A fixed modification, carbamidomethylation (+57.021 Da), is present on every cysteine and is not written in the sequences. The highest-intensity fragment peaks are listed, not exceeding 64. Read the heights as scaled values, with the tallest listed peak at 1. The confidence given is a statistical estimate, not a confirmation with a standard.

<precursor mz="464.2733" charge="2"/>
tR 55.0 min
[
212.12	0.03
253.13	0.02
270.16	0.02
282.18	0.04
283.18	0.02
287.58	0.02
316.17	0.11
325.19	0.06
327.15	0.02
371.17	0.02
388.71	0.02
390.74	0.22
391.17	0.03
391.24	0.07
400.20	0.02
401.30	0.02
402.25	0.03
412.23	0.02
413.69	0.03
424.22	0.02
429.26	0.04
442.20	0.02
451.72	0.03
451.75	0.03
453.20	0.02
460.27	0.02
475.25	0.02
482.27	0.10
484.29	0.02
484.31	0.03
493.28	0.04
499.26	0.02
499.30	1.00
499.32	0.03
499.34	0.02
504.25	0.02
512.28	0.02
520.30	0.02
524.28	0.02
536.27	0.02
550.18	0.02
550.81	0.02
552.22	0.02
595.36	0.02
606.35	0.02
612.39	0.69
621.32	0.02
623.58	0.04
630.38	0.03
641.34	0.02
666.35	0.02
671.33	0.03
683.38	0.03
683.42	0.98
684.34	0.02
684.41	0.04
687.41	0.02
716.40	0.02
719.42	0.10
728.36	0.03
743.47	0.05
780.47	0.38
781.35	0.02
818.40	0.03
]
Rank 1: FPALPNLR, probable, 95%
Modified residues: none; Formula: C44H70N12O10; Theoretical neutral mass: 926.5338 Da; Precursor error: -1.9 ppm; Matched intensity: 73%; Neutral mass: 926.532 Da; Residues whose order the peaks leave open: N6-R8
Annotation: 282.18 is int PAL, 316.17 is b3+, 325.19 is int LPN, 390.74 is y7++, 402.25 is y3+, 429.26 is b4+, 482.27 is y4-NH3+, 493.28 is int PALPN, 499.30 is y4+, 595.36 is y5-NH3+, 612.39 is y5+, 683.42 is y6+, 780.47 is y7+

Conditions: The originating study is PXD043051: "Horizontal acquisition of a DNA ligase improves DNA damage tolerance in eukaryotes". The sample originates from Adineta vaga. Sample conditions: material: whole animal soluble protein extract. Proteolysis was carried out with trypsin. The peptides were measured on timsTOF Pro.